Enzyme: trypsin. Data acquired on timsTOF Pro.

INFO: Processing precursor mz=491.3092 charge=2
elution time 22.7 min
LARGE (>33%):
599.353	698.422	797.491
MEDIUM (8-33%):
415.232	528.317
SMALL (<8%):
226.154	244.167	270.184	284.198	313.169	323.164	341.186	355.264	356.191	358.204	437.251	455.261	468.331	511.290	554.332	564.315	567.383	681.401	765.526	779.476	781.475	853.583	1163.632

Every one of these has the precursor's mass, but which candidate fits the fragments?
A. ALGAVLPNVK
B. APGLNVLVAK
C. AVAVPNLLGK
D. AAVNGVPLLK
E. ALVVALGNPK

E, peptide ALVVALGNPK.

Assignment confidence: very high, 99%
Peak labels:
| m/z | ion |
|---|---|
| 226.154 | y2-18 |
| 244.167 | y2 |
| 270.184 | internal-VVA |
| 284.198 | b3 |
| 341.186 | y3-17 |
| 415.232 | y4 |
| 511.290 | y5-17 |
| 528.317 | y5 |
| 567.383 | b6 |
| 599.353 | y6 |
| 681.401 | y7-17 |
| 698.422 | y7 |
| 797.491 | y8 |